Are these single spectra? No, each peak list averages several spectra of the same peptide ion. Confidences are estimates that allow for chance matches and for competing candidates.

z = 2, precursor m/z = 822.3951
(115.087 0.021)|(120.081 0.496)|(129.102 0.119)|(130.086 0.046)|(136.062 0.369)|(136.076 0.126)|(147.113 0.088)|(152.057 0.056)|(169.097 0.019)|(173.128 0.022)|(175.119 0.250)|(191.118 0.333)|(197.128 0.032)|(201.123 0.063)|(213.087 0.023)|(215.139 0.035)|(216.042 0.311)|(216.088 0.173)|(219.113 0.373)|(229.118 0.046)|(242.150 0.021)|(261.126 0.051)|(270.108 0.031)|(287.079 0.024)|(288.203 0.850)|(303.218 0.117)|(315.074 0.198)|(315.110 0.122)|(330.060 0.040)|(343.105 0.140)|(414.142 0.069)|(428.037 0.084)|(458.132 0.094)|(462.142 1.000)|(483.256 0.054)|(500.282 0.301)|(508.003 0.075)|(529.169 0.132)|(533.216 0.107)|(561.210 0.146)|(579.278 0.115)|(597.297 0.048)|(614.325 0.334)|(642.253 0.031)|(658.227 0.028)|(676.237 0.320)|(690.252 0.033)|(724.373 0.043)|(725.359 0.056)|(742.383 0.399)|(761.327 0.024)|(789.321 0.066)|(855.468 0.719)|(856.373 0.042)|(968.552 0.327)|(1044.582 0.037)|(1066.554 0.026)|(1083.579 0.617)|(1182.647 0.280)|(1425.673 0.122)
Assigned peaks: {"120.081": "immonium F", "136.076": "immonium Y", "175.119": "y1", "191.118": "a2", "201.123": "DI-CO internal", "213.087": "PD internal", "216.042": "immonium Y(ph)", "219.113": "b2", "229.118": "DI internal", "242.150": "LQ internal", "287.079": "AY[+79.9663]-CO internal", "288.203": "y2", "315.074": "AY[+79.9663] internal", "315.110": "Y[+79.9663]V-CO internal", "343.105": "Y[+79.9663]V internal", "414.142": "AY[+79.9663]V internal", "458.132": "Y[+79.9663]VD internal", "462.142": "b3", "483.256": "y4-NH3", "500.282": "y4", "529.169": "AY[+79.9663]VD internal", "533.216": "a4", "561.210": "b4", "597.297": "y5-NH3", "614.325": "y5", "658.227": "b5-H2O", "676.237": "b5", "724.373": "y6-H2O", "725.359": "y6-NH3", "742.383": "y6", "761.327": "a6", "789.321": "b6", "855.468": "y7", "968.552": "y8", "1066.554": "y9-NH3", "1083.579": "y9", "1182.647": "y10", "1425.673": "y11"}
Peptide: FAY[+79.9663]VDILQNPDIR
Posterior probability: 0.99
Modified residues: phosphorylation on Y3 | Matched intensity: 84% | Cleavages seen: 10 of 12 | Protein match: Glutaredoxin 4 (grxD, P0AC69) | Taxon: Escherichia coli

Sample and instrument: The sample material stems from Escherichia coli. MS2 fragmentation method: HCD.